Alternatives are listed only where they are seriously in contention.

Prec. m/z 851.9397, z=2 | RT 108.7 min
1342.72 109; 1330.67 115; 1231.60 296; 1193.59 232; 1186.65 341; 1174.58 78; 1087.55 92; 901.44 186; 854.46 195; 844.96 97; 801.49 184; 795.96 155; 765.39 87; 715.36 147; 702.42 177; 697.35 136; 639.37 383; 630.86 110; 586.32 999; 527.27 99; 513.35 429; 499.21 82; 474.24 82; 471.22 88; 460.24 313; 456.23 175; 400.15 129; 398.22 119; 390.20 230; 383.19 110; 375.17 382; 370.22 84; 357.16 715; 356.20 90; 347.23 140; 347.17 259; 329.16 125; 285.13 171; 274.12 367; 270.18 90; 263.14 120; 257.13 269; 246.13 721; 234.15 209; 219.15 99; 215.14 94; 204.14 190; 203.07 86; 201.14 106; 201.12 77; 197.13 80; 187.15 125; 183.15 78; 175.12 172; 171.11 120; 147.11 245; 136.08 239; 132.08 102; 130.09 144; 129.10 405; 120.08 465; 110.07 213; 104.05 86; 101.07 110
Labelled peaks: {"immonium Q": 101.07, "y1-H2O": 129.10, "y1-NH3": 130.09, "y1": 147.11, "b2": 203.07, "y2": 234.15, "y3": 347.23, "b5-H2O": 400.15, "b6-H2O": 499.21, "y6": 702.42, "y7": 801.49, "y11": 1186.65}
Candidate sequences:
1) SDGTGVGDNVVNQLLSK (probable, 90%)
Modified residues: none | Calculated mass: 1701.8533 Da | Precursor error: +6.8 ppm | Matched intensity: 17% | Cleavages seen: 7 of 16 | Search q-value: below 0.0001 | From protein: Vesicular-fusion protein SEC18 (SEC18, P34732) | Measured neutral mass: 1701.865 Da | Residues whose order the peaks leave open: S1-D2, G3-V6, G7-V10, N12-L14

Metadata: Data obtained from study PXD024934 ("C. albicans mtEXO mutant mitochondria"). The sample analysed here came from Candida albicans. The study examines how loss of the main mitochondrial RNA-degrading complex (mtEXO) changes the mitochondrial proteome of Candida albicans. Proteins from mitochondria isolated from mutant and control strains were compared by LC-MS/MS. Experimental condition: material: isolated mitochondria; extract: FASP trypsin digest. enzyme=trypsin. Setup: LTQ Orbitrap Elite, HCD.